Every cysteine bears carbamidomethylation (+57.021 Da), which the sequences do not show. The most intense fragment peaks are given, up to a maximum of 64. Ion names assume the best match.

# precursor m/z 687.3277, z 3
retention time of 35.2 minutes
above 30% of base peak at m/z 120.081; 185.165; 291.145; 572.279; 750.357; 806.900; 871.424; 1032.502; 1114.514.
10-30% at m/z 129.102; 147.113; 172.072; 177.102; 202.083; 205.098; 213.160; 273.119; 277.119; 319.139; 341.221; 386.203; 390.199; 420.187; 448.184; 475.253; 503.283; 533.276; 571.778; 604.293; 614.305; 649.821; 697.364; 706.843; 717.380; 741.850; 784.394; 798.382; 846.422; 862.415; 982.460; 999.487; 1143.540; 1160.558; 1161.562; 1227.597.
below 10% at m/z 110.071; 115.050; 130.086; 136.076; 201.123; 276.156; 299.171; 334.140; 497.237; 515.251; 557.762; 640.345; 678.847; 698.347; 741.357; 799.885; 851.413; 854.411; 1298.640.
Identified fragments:
147.113  y1 +K
276.156  y2 +E
390.199  y3 +N
503.283  y4 +L
640.345  y5 +H
697.364  y6 +G
784.394  y7 +S
871.424  y8 +S
999.487  y9 +Q
1114.514  y10 +D
557.762  y10++
1227.597  y11 +L
614.305  y11++
1298.640  y12 +A
649.821  y12++
706.843  y13++ +N
750.357  y14++ +S
806.900  y15++ +L
115.050  b2 +GG
172.072  b3 +G
319.139  b4 +F
448.184  b5 +E
129.102  y1-H2O
130.086  y1-NH3
982.460  y9-NH3
741.357  y14-H2O++
741.850  y14-NH3++
798.382  y15-NH3++
862.415  y16-H2O++
291.145  a4
420.187  a5
177.102  int(GF-CO)
201.123  int(LS)
202.083  int(SN)
205.098  int(GF)
273.119  int(SNA)
277.119  int(FE)
299.171  int(NAL)
334.140  int(GFE)
386.203  int(LSNA)
110.071  imm(H)
120.081  imm(F)
Proposed peptide: GGGFELSNALDQSSGHLNEK
Confidence in the match: 99%
Close rivals: none close
PTMs: none
Molecular formula: C86H134N26O33
Theoretical neutral mass: 2058.9607 Da
Precursor error: +0.3 ppm
Matched intensity: 69%
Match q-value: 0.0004
Observed mass: 2058.961 Da
Cleavage: one end was not made by the enzyme
Order not fixed by the main ion series: none

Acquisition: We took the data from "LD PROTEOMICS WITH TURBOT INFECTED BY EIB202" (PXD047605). The biological source of the sample is Scophthalmus maximus. Protease used: trypsin. Instrument: Q Exactive HF, HCD.